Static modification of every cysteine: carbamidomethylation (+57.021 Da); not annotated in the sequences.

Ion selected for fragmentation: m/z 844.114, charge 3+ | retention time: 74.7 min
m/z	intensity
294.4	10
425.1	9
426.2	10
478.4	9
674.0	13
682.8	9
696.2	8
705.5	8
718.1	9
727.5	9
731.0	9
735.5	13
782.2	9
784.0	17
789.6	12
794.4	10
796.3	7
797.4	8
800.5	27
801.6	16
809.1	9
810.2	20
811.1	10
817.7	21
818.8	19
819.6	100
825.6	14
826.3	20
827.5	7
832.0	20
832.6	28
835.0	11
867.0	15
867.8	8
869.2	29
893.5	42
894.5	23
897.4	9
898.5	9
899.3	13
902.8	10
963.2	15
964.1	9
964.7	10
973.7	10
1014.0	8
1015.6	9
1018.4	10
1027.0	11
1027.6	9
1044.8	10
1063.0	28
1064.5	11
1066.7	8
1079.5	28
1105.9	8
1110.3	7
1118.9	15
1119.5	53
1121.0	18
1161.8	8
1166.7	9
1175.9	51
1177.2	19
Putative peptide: YHVPVVVVPEGSTSDTQEQAILR(+6.02)
How sure: 99%
Alternatives: none in contention
Modifications: a heavy SILAC label on R23; Formula: C105[13C]6H178N30O37; Calculated mass: 2529.3170 Da; Matched intensity: 41%; Bond coverage: 10 of 22; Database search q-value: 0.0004; Precursor neutral mass: 2529.320 Da; Order not shown by the fragments: Y1-V7, P9-T13, T16-Q17, A20-I21
Peak annotations: 294.4 -> y2 +LR(+6.02); 478.4 -> y4 +AI; 735.5 -> y6 +EQ; 964.7 -> y8 +TQ; 1079.5 -> y9 +D; 1166.7 -> y10 +S; 819.6 -> y15++; 869.2 -> y16++ +V; 794.4 -> b7; 893.5 -> b8 +V; 682.8 -> b13++; 963.2 -> b18++; 1027.0 -> b19++ +Q; 1118.9 -> b21++ +AI; 1175.9 -> b22++ +L; 674.0 -> b13-H2O++; 825.6 -> b16-H2O++; 1110.3 -> b21-H2O++; 894.5 -> b8 isotope

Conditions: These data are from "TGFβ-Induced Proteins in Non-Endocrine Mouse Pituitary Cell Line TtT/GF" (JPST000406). Organism of origin: Mus musculus. Recorded for this sample: strain: TtT/GF; material: cultured cells; silac mix: vehicle (light) and TGFβ (heavy); fraction: fraction 5. Digestion of the proteins employed trypsin. Acquisition instrument: LTQ Orbitrap. MS2 resolution: low (0.5 m/z tolerance).